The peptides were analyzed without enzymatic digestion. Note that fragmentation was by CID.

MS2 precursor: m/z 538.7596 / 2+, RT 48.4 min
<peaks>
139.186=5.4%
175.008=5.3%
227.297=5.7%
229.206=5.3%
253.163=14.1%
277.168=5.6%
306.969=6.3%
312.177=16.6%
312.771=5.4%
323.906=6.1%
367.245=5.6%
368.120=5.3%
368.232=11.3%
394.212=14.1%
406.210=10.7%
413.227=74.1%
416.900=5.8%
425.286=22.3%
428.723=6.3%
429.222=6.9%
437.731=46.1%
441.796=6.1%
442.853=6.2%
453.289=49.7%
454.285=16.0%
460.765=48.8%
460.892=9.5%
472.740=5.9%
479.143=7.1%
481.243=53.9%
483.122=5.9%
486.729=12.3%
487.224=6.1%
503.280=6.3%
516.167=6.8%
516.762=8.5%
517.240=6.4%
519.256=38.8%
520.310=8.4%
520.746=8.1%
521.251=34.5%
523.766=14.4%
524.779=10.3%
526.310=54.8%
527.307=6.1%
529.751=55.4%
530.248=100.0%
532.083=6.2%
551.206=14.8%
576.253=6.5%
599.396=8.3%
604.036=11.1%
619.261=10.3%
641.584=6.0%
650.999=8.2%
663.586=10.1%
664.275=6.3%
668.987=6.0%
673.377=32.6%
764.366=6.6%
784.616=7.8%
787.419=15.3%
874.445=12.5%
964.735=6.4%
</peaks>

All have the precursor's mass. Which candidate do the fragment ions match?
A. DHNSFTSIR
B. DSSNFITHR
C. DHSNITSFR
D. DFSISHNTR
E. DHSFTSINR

Choice B, DSSNFITHR. b and y ion matches: 2 for A, 10 for B, 2 for C, 1 for D and 1 for E.

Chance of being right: 99%
Assignments:
  312.177 y(2)+
  394.212 y(6)++
  413.227 y(3)+
  428.723 y(7)-H2O++
  429.222 y(7)-NH3++
  437.731 y(7)++
  472.740 y(8)-NH3++
  481.243 y(8)++
  526.310 y(4)+
  529.751 parent-H2O++
  530.248 parent-NH3++
  551.206 b(5)+
  673.377 y(5)+
  787.419 y(6)+
  874.445 y(7)+